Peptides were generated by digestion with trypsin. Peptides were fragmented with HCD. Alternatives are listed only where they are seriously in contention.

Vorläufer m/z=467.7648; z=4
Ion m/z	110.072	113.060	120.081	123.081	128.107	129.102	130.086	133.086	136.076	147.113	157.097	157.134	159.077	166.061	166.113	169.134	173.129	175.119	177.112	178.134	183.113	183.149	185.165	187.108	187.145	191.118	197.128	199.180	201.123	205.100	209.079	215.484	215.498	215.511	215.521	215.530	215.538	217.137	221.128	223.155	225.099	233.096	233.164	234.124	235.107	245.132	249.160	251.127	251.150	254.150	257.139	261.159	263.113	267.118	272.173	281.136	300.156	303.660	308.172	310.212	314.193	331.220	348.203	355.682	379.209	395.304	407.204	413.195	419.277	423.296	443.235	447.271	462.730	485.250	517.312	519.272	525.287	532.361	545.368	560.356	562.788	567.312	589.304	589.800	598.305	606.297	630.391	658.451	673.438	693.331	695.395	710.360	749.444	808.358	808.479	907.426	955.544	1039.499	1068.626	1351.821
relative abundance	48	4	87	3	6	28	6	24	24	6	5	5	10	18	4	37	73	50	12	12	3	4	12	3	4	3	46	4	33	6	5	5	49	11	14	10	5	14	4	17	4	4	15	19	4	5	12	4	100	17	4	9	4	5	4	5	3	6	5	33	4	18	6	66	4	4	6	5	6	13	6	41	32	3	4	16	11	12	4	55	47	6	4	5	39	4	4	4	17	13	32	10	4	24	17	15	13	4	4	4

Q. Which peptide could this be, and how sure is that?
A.
1) LHPVILASIVDSYERR: confident

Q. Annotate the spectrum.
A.
imm(H) 110.072
imm(Y) 136.076
AS internal 159.077
y2²⁺ 166.113
PV-CO internal 169.134
SI-CO internal 173.129
y1 175.119
SI-H2O internal 183.113
PV internal 197.128
SI internal 201.123
a2 223.155
b2 251.150
PVI internal 310.212
y2-NH3 314.193
y2 331.220
b3 348.203
y5²⁺ 355.682
y6²⁺ 413.195
a4 419.277
PVIL internal 423.296
y3-NH3 443.235
b4 447.271
y7²⁺ 462.730
y8²⁺ 519.272
a5 532.361
b5 560.356
y9²⁺ 562.788
y10-H2O²⁺ 589.304
y10-H2O²⁺ iso1 589.800
y10²⁺ 598.305
y4-NH3 606.297
b6 673.438
y5-NH3 693.331
y5 710.360
y6-NH3 808.358
y7-NH3 907.426

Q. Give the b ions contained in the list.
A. b2, b3, b4, b5 and b6.